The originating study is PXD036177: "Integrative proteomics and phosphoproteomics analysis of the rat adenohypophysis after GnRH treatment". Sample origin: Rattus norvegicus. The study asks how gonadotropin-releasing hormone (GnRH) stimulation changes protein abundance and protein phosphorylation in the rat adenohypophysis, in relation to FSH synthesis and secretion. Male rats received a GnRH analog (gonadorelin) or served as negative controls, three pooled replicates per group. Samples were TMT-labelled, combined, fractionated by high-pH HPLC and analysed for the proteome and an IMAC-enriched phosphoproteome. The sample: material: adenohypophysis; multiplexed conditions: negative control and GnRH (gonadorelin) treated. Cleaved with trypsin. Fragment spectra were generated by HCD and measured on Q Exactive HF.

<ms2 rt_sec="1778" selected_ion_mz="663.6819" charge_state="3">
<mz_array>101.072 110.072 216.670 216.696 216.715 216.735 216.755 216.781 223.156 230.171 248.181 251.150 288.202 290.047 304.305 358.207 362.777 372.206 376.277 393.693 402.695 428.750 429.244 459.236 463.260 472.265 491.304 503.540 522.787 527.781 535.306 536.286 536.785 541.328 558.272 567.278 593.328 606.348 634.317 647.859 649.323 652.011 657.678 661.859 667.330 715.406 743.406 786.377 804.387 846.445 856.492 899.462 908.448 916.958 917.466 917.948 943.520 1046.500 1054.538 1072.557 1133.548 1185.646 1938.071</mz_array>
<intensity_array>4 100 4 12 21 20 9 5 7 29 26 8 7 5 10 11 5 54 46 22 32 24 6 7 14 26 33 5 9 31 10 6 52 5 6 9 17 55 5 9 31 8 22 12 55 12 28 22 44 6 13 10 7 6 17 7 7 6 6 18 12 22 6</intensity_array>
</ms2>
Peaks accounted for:
110.072	imm. H
223.156	internal HL-CO
230.171	tag ion
251.150	internal HL
372.206	b(5)++
376.277	y(1)
393.693	y(4)-H2O++
402.695	y(4)++
428.750	b(6)++
459.236	y(5)++
463.260	b(7)-H2O++
472.265	b(7)++
491.304	y(2)
527.781	b(8)-H2O++
535.306	b(3)
536.785	b(8)++
558.272	y(7)-H2O++
567.278	y(7)++
593.328	b(9)++
606.348	b(4)
634.317	y(3)-NH3
657.678	parent-H2O+++
715.406	a(5)
743.406	b(5)
786.377	y(4)-H2O
804.387	y(4)
856.492	b(6)
899.462	y(5)-H2O
917.466	y(5)
943.520	b(7)
1046.500	y(6)
1054.538	b(8)-H2O
1072.557	b(8)
1133.548	y(7)
1185.646	b(9)
Assignment: (tmt)-GTFAHLSELH(ox)C(cam)DK(tmt) [40%]; something else [60%]